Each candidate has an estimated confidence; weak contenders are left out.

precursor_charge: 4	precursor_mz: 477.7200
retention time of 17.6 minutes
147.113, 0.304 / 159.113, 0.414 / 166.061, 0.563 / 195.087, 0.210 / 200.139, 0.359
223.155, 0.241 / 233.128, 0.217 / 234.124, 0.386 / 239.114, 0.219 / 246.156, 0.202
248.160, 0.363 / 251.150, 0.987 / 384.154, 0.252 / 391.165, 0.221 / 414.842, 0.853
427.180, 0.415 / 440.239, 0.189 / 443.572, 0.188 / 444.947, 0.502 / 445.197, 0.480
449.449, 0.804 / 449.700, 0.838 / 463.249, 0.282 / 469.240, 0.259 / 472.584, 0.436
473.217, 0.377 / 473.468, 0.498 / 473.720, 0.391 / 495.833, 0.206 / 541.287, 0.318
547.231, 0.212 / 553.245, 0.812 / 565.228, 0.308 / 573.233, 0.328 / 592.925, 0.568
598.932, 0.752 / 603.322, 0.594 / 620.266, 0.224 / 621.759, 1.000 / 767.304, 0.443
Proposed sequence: IHTGEKPYEC[Carbamidomethyl]KEC[Carbamidomethyl]EK
Estimated confidence: 65%
Close rivals: none
Precursor neutral mass: 1906.851 Da
Annotation: 147.113 = y(1), 565.228 = y(4), 427.180 = y(6)^2+, 573.233 = y(8)^2+, 621.759 = y(9)^2+, 414.842 = y(9)^3+, 553.245 = y(13)^3+, 598.932 = y(14)^3+, 449.449 = y(14)^4+, 251.150 = b(2), 223.155 = a(2), 473.217 = p-H2O^4+, 473.468 = p-NH3^4+, 449.700 = y(14)^4+ iso1, 473.720 = p-NH3^4+ iso1

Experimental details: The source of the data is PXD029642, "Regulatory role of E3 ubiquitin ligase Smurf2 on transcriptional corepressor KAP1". Sample species: Homo sapiens. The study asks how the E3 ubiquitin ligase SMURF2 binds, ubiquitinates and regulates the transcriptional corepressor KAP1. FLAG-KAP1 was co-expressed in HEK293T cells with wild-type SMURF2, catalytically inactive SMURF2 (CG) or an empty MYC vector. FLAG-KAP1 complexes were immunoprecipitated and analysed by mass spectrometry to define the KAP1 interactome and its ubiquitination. Sample conditions: strain: HEK293T; material: cells; genotype: FLAG-KAP1 overexpression. The protease here was trypsin. How were the spectra acquired? On Q Exactive, using HCD.